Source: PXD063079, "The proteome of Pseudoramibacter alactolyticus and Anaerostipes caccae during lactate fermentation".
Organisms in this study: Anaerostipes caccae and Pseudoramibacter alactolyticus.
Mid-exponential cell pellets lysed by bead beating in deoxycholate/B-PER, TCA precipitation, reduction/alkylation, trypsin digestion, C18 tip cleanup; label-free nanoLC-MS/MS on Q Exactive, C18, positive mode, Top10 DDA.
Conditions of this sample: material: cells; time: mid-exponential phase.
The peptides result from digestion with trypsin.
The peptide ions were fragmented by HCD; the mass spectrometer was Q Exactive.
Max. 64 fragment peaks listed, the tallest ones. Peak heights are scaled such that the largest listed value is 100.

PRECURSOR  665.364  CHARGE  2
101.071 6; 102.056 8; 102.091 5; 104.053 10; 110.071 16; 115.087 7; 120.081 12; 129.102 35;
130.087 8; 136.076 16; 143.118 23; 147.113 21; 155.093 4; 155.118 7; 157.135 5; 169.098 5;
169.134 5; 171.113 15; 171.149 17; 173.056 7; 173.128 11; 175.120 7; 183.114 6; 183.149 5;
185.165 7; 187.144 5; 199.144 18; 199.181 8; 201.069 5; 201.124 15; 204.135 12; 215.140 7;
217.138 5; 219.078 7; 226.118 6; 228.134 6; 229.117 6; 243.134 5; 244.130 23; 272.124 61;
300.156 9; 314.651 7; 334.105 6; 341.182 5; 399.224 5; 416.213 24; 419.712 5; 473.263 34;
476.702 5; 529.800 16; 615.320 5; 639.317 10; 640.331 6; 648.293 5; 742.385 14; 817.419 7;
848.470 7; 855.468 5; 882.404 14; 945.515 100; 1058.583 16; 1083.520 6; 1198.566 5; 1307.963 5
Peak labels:
mz,ion
129.102,y1-H2O
130.087,y1-NH3
136.076,Y immonium
147.113,y1
173.056,b2
204.135,y2
244.130,a3
272.124,b3
416.213,y4
473.263,y8^2
529.800,y9^2
742.385,internal PYLRPD
848.470,y7
945.515,y8
Call: DGVLPYLRPDGK
Confidence: 0.99
Molecular formula: C60H96N16O18
Intensity explained: 49%
Bond coverage: 7 of 11
Taxon: Anaerostipes caccae
Precursor neutral mass: 1328.713 Da
Residues the ladder does not order: D1-G2, Y6-R8, P9-D10